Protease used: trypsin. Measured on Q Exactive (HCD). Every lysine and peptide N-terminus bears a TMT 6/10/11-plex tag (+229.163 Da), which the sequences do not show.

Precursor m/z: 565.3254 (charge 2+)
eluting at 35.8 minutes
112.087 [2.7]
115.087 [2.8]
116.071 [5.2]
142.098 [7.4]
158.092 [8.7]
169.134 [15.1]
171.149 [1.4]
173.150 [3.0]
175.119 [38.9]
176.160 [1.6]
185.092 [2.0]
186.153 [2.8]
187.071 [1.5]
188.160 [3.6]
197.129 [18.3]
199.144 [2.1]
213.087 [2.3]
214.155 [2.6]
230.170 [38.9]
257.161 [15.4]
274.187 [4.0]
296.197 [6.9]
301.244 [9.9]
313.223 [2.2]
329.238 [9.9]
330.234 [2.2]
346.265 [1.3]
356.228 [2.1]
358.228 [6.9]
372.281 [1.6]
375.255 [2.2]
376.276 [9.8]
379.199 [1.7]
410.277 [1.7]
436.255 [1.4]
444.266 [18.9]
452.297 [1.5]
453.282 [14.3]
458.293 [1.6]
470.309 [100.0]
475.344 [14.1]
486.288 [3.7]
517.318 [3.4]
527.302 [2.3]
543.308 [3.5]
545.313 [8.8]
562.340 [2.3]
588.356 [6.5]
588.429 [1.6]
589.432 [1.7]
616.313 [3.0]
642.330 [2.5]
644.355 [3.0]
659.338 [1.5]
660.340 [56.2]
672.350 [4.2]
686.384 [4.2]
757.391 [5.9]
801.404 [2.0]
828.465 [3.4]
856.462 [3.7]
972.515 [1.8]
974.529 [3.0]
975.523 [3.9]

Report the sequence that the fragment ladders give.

Precursor m/z = 565.3254, charge = 2+, neutral mass = 1128.636 Da.

y series (read from the C-terminus; start 19.018, water plus a proton):
y1 175.119: +156.101 = R
y2 274.187: +99.068 = V
y4 470.309: +196.122 = a gap that could be P + V
y6 686.384: +216.075 = a gap that could be C + L/I, or D + T, or E + S
y7 801.404: +115.020 = D
Going from the last y ion to the whole peptide (MH+): 328.24 = V with the terminal +229.16

b series, N-terminal residue first, counted from a proton (1.007):
b1 329.238: +328.231 = V with the terminal +229.16
b2 444.266: +115.028 = D
b3 545.313: +101.047 = T
b4 660.340: +115.027 = D
b5 757.391: +97.051 = P
b6 856.462: +99.071 = V
From the last b ion to the whole peptide (MH+, less water): 255.17 = a gap that could be R + V

Matched to VDTDPVVR, 1128.634 Da calc.

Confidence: 99%
Peak labels: 112.087 -> imm. R-NH3 | 158.092 -> y1-NH3 | 169.134 -> int(PV-CO) | 171.149 -> int(VV-CO) | 175.119 -> y1 | 185.092 -> int(DP-CO) | 197.129 -> int(PV) | 199.144 -> int(VV) | 213.087 -> int(DP) | 230.170 -> cleaved tag | 257.161 -> y2-NH3 | 274.187 -> y2 | 296.197 -> int(PVV) | 301.244 -> a1 | 329.238 -> b1 | 356.228 -> y3-NH3 | 444.266 -> b2 | 452.297 -> y4-H2O | 453.282 -> y4-NH3 | 470.309 -> y4 | 517.318 -> a3 | 527.302 -> b3-H2O | 545.313 -> b3 | 642.330 -> b4-H2O | 660.340 -> b4 | 686.384 -> y6 | 757.391 -> b5 | 801.404 -> y7 | 828.465 -> a6 | 856.462 -> b6